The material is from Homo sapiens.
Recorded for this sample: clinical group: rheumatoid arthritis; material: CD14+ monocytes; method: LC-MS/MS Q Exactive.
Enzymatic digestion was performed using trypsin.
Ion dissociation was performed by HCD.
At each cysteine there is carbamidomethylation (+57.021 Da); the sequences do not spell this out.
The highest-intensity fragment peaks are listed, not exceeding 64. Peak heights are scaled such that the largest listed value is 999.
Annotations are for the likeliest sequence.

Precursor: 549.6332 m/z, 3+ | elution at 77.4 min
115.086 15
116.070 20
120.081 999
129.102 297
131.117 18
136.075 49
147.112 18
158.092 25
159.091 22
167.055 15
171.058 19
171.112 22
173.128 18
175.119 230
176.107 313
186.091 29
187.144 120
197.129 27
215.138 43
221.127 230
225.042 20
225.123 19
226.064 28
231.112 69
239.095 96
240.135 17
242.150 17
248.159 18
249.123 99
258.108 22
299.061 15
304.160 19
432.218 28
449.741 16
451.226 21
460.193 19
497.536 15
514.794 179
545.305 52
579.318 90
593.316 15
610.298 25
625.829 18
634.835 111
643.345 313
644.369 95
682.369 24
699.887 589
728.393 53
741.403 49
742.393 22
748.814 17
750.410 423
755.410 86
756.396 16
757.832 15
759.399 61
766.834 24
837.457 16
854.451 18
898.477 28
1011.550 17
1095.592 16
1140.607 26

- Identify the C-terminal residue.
  That is arginine (R).

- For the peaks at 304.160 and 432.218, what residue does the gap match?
  Observed difference: 128.058. Matching residue: glutamine (Q). Residue mass: 128.059.

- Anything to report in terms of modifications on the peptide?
  None.

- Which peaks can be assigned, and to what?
  120.081: immonium F | 158.092: y1-NH3 | 175.119: y1 | 187.144: internal-TL-CO | 197.129: internal-TL-H2O | 215.138: internal-TL | 221.127: a2 | 231.112: b2-H2O | 242.150: internal-LQ | 249.123: b2 | 258.108: internal-QE | 304.160: y2 | 432.218: y3 | 449.741: y7-NH3(2+) | 514.794: y8(2+) | 545.305: y4 | 579.318: y9(2+) | 634.835: y10-NH3(2+) | 643.345: y10(2+) | 644.369: y5 | 699.887: y11(2+) | 750.410: y12(2+) | 759.399: y6 | 898.477: y7-NH3 | 1011.550: y8-NH3 | 1140.607: y9-NH3

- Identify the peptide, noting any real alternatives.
  FTLQELRDVLQER
Probability: 0.99
Other candidates: none in contention

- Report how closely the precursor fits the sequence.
  The m/z calculates to 549.6335, so the error is -0.6 ppm.

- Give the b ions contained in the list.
  b2.